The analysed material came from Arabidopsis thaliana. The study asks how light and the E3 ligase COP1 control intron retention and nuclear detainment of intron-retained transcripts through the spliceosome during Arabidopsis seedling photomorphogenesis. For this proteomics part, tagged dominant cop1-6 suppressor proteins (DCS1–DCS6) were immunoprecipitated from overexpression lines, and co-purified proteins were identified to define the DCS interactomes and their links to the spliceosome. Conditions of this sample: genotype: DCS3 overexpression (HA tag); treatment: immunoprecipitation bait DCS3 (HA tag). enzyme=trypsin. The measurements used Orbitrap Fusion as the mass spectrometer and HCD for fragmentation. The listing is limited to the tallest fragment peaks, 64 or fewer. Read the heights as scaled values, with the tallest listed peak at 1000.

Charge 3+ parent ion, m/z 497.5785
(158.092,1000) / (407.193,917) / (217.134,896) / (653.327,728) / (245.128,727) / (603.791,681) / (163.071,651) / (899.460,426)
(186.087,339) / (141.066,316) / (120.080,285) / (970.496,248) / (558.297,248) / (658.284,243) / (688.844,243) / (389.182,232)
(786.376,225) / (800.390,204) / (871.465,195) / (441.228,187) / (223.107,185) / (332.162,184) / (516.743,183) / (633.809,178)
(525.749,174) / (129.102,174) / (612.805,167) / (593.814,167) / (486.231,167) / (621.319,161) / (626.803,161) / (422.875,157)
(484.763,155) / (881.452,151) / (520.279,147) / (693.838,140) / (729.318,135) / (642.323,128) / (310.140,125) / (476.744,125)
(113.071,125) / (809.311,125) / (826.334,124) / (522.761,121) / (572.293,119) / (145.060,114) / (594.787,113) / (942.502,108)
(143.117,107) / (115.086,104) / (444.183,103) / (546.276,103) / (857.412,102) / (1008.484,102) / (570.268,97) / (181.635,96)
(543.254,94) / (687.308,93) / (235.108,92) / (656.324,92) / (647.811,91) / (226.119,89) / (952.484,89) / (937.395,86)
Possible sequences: {"NAVDRGDDKLPFSG": "99%"}
PTMs: none
Monoisotopic mass: 1489.7161 Da
Precursor error: -1.6 ppm
Cleavages seen: 8 of 13
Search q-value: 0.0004
Observed mass: 1489.714 Da
Peak annotations:
163.071 → y_2
310.140 → y_3
407.193 → y_4
520.279 → y_5
546.276 → y_10^2
603.791 → y_11^2
653.327 → y_12^2
688.844 → y_13^2
186.087 → b_2
486.231 → b_9^2
145.060 → y_2-H2O
389.182 → y_4-H2O
594.787 → y_11-H2O^2
826.334 → b_8-NH3
656.324 → b_12-NH3^2
158.092 → a_2
217.134 → int PF-CO
235.108 → int FS
245.128 → int PF
332.162 → int PFS
444.183 → int DRGD
120.080 → imm F